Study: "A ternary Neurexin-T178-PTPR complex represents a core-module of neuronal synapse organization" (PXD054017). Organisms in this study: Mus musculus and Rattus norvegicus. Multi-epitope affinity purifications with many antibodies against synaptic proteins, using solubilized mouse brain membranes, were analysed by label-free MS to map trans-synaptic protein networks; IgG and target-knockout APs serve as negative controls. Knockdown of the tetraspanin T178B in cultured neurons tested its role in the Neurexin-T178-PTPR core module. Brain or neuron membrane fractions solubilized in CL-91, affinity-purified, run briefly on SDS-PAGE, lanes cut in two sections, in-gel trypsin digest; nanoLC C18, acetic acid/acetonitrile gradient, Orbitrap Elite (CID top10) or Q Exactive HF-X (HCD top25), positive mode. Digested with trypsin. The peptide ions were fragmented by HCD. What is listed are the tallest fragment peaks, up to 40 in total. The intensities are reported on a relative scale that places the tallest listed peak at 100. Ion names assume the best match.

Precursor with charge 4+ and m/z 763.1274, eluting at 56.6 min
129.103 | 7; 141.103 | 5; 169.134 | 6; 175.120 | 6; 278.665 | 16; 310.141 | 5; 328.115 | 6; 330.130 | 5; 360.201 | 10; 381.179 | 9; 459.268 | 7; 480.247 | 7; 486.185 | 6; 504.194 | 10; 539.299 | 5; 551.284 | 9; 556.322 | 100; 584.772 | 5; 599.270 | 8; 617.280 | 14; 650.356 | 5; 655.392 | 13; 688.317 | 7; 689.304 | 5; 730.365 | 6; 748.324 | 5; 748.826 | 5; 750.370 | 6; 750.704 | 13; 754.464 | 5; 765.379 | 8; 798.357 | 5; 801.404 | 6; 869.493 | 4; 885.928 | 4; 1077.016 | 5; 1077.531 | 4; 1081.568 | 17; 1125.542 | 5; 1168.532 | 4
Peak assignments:
y1 +R	175.120
y3 +GQ	360.201
y4 +V	459.268
y5 +P	556.322
y5^2	278.665
y6 +V	655.392
y7 +V	754.464
y8 +D	869.493
y10 +PD	1081.568
y21^3	750.370
b5	504.194
b6 +L	617.280
b7 +I	730.365
b8 +A	801.404
y5-NH3	539.299
b5-H2O	486.185
b6-H2O	599.270
internal PPD	310.141
internal DPD	328.115
internal EEA	330.130
internal APPD	381.179
internal PPDAV	480.247
internal PPDAVA	551.284
y21^3 iso1	750.704
Hits:
  SSEEALIAPPDAVAVDC(+57.02)KDPDDVVPVGQR, 90%
Mods: carbamidomethylation on C17
Molecular formula: C129H209N35O48S
Precursor error: +3.1 ppm
Share of listed intensity explained: 78%
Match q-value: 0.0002
From protein: Integral membrane protein 2B (Itm2b, Q5XIE8)
Taxon: Rattus norvegicus
Residues whose order the peaks leave open: S1-A5, P9-D19, P20-D21, G27-Q28